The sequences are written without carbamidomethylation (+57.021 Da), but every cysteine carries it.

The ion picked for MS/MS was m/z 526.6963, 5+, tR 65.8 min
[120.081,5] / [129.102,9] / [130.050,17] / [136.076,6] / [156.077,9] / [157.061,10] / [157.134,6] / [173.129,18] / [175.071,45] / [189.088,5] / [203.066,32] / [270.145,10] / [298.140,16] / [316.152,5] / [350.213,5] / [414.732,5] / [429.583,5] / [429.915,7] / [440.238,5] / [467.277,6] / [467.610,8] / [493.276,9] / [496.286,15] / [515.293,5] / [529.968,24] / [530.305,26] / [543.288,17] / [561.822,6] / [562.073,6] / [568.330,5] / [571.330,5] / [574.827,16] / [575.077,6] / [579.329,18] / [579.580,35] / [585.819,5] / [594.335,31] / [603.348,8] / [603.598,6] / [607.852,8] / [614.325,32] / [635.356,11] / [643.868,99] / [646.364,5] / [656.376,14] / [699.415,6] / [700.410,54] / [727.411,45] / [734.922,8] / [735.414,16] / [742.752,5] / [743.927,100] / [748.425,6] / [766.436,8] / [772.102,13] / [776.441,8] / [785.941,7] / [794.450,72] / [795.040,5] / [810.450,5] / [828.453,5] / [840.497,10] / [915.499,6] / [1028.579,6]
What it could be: {"DSLAVRSEALTSLVERKQKTRNQ": "90%"}
PTMs: none | Chemical formula: C109H193N37O38 | Calculated mass: 2628.4307 Da | Mass error: +5.5 ppm | Matched intensity: 62% | Species: Trichoplusia ni | Precursor neutral mass: 2628.445 Da
Marked peaks:
y1-NH3	130.050
a2	175.071
internal TS	189.088
b2	203.066
b3-H2O	298.140
b3	316.152
y10+++	429.583
y10+++ 13C	429.915
y11+++	467.277
y11+++ 13C	467.610
y12+++	496.286
y13+++	529.968
y13+++ 13C	530.305
y9-NH3++	585.819
y9++	594.335
y10-NH3++	635.356
y10++	643.868
y5	646.364
y11++	700.410
y12-H2O++	734.922
y12-NH3++	735.414
y12++	743.927
y19+++	748.425
y20+++	772.102
y13-NH3++	785.941
y13++	794.450

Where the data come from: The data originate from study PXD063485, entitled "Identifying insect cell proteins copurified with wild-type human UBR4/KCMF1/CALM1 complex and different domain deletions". The sample was sourced from Trichoplusia ni. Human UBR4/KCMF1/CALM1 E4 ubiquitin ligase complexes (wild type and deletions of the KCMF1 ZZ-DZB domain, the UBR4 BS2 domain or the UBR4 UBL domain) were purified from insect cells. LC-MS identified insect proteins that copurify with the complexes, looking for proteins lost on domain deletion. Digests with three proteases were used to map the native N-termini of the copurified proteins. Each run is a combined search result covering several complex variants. The sample: strain: High Five cells; material: purified recombinant human UBR4/KCMF1/CALM1 complex with copurified insect proteins; extract: HisTrap affinity and size-exclusion purification. Proteins were proteolysed with Asp-N. Instrument: Orbitrap Exploris 480; fragmentation: HCD.